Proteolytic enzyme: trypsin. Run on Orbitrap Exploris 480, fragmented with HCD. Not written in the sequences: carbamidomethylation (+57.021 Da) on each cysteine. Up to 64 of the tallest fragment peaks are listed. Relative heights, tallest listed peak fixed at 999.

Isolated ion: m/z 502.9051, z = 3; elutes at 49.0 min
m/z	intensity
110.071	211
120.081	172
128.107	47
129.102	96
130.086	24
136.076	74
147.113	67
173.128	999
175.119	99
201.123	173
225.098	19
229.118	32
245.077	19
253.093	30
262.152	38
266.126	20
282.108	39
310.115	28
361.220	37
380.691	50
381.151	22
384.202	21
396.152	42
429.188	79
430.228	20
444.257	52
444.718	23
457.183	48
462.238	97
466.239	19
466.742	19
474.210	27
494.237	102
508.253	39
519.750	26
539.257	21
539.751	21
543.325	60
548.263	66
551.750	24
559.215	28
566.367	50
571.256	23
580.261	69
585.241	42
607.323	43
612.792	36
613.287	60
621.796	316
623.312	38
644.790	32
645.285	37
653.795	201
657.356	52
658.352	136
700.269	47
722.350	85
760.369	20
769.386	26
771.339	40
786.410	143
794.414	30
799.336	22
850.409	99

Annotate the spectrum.
175.119 y_1 +R; 361.220 y_3 +SV; 508.253 y_4 +M(+15.99); 607.323 y_5 +V; 722.350 y_6 +D; 850.409 y_7 +Q; 494.237 y_8^2 +H; 551.750 y_9^2 +D; 580.261 y_10^2 +G; 653.795 y_11^2 +F; 201.123 b_2 +SI; 444.257 y_4-CH4SO; 543.325 y_5-CH4SO; 658.352 y_6-CH4SO; 786.410 y_7-CH4SO; 462.238 y_8-CH4SO^2; 519.750 y_9-CH4SO^2; 548.263 y_10-CH4SO^2; 571.256 y_10-H2O^2; 621.796 y_11-CH4SO^2; 644.790 y_11-H2O^2; 645.285 y_11-NH3^2; 173.128 a_2; 225.098 int DH-CO; 253.093 int DH; 266.126 int HQ; 310.115 int GDH; 381.151 int DHQ; 457.183 int FGDH; 110.071 H immonium; 120.081 F immonium

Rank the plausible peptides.
SIFGDHQDVM(+15.99)SVR (0.99)

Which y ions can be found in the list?
y1, y3, y4, y5, y6, y7, y8, y9, y10 and y11.

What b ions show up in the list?
b2.